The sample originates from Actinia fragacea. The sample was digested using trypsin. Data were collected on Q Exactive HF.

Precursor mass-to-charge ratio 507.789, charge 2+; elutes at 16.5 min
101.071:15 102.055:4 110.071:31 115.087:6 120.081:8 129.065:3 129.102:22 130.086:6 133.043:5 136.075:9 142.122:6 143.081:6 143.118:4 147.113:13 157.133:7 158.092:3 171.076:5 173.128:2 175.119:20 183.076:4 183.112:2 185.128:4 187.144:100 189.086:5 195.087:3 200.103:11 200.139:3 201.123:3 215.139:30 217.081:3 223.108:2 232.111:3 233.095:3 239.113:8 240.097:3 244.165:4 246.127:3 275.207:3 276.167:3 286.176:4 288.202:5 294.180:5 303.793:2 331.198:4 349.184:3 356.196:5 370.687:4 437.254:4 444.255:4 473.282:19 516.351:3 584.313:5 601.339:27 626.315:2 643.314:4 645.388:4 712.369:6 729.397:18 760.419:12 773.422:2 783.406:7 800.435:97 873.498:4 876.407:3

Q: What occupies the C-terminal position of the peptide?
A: Arginine, i.e. R.

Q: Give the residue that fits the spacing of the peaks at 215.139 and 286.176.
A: That is a gap of 71.037, so it matches alanine (A) (residue mass 71.037).

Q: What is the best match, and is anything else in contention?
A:
1. TIAQQGQLR [99%]

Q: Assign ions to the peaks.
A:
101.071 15 Imm-Q
102.055 4 none
110.071 31 none
115.087 6 none
120.081 8 none
129.065 3 none
129.102 22 none
130.086 6 none
133.043 5 none
136.075 9 none
142.122 6 none
143.081 6 none
143.118 4 none
147.113 13 none
157.133 7 internal-IA-CO
158.092 3 y1-NH3
171.076 5 none
173.128 2 none
175.119 20 y1
183.076 4 none
183.112 2 none
185.128 4 internal-IA
187.144 100 a2
189.086 5 none
195.087 3 none
200.103 11 internal-AQ
200.139 3 none
201.123 3 none
215.139 30 b2
217.081 3 none
223.108 2 none
232.111 3 none
233.095 3 none
239.113 8 none
240.097 3 none
244.165 4 none
246.127 3 none
275.207 3 none
276.167 3 none
286.176 4 b3
288.202 5 y2
294.180 5 none
303.793 2 none
331.198 4 none
349.184 3 none
356.196 5 none
370.687 4 none
437.254 4 none
444.255 4 none
473.282 19 y4
516.351 3 none
584.313 5 y5-NH3
601.339 27 y5
626.315 2 none
643.314 4 none
645.388 4 none
712.369 6 y6-NH3
729.397 18 y6
760.419 12 none
773.422 2 none
783.406 7 y7-NH3
800.435 97 y7
873.498 4 none
876.407 3 none

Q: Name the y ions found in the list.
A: y1, y2, y4, y5, y6 and y7.

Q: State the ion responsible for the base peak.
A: The peak at m/z 187.144 belongs to a2, i.e. the first 2 residues (TI), charge 1+, minus CO.

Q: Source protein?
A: Protein PRY1-like (LOC116300117, A0A6P8I867, Actinia tenebrosa), residues 175 to 183.

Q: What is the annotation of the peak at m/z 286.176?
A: m/z 286.176: b3, the first 3 residues (TIA), charge 1+.